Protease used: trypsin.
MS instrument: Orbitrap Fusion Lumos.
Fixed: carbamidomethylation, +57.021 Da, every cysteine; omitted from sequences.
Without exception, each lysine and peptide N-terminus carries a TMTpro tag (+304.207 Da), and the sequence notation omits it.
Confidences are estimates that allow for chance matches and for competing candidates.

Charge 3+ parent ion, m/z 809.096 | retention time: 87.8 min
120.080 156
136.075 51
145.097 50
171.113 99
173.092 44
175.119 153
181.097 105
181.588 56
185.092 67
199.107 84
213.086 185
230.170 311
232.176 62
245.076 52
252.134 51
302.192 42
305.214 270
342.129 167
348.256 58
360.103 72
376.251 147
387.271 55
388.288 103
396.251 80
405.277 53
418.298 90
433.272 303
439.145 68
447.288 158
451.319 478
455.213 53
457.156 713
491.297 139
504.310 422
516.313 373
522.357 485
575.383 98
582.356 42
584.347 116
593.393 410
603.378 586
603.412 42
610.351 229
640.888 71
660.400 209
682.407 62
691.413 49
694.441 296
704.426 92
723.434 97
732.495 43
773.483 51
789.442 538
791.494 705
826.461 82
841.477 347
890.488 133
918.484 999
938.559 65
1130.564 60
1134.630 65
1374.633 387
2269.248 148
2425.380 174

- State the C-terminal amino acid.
  K (lysine).

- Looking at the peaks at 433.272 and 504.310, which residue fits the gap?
  A residue mass of 71.037, that of alanine (A), matches the observed gap of 71.038.

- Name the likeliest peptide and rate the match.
  QAVGEEPDEDLFPTAAK [almost certain]

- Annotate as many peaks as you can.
  - 120.080: immonium F
- 145.097: internal TA-CO
- 171.113: internal AV
- 173.092: internal TA
- 181.097: internal PT-H2O
- 185.092: internal PD-CO
- 199.107: internal PT
- 213.086: internal PD
- 245.076: internal DE
- 305.214: tag ion
- 342.129: internal EPD
- 360.103: internal DED
- 396.251: y5 2+
- 405.277: a1
- 433.272: b1
- 451.319: y1
- 457.156: internal PDED
- 504.310: b2
- 522.357: y2
- 575.383: a3
- 593.393: y3
- 603.378: b3
- 660.400: b4
- 694.441: y4
- 773.483: y5-H2O
- 789.442: b5
- 791.494: y5
- 890.488: a6
- 918.484: b6
- 938.559: y6
- 1130.564: b8
- 1374.633: b10
Probably mixed in: AAYLQENGKPLDEVLR [z=3] - y1 175.119, y3 387.271, b2 447.288, y4 516.313, b3 610.351, b4 723.434, y7 841.477